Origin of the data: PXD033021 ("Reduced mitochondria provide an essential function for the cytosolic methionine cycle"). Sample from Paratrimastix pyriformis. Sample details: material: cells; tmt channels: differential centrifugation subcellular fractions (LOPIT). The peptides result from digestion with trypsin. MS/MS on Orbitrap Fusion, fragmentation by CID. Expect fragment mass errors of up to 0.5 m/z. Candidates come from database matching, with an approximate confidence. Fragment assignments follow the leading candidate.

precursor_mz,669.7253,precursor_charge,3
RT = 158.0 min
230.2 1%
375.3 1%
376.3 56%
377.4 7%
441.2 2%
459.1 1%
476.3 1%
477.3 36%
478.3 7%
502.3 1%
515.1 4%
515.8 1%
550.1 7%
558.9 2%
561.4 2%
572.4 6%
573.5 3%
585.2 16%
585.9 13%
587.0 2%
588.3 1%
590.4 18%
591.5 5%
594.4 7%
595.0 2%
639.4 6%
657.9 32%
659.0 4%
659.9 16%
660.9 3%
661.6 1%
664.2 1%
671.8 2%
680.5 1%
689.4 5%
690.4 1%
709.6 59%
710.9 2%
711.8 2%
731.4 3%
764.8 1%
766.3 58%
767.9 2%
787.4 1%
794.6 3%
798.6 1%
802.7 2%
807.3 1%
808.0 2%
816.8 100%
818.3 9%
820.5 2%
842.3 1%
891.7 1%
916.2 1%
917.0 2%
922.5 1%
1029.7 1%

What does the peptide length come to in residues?
The peptide is 14 residues long.

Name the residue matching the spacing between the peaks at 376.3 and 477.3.
A residue mass of 101.0, that of threonine (T), matches the observed gap of 101.0.

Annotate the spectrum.
  376.3 y1
  477.3 y2
  590.4 y3
  689.4 y4
  558.9 b8^2
  594.4 b9^2
  659.9 b10^2
  709.6 b11^2
  766.3 b12^2
  816.8 b13^2
  572.4 y3-H2O
  585.2 b9-H2O^2
  377.4 y1 13C
  478.3 y2 13C
  573.5 y3-H2O 13C
  591.5 y3 13C
  690.4 y4 13C

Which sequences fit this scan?
(tmt)-LFAPEELSAMVLTK(tmt)
Chance of being right: 99%

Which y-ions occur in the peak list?
y1, y2, y3 and y4.

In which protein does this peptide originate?
Luminal-binding protein 4 (PAPYR_3039, A0ABQ8UTB7), residues 244 to 257.

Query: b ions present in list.
b8, b9, b10, b11, b12 and b13.

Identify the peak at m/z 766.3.
For m/z 766.3, the assignment is b12^2: the first 12 residues (LFAPEELSAMVL), charge 2+.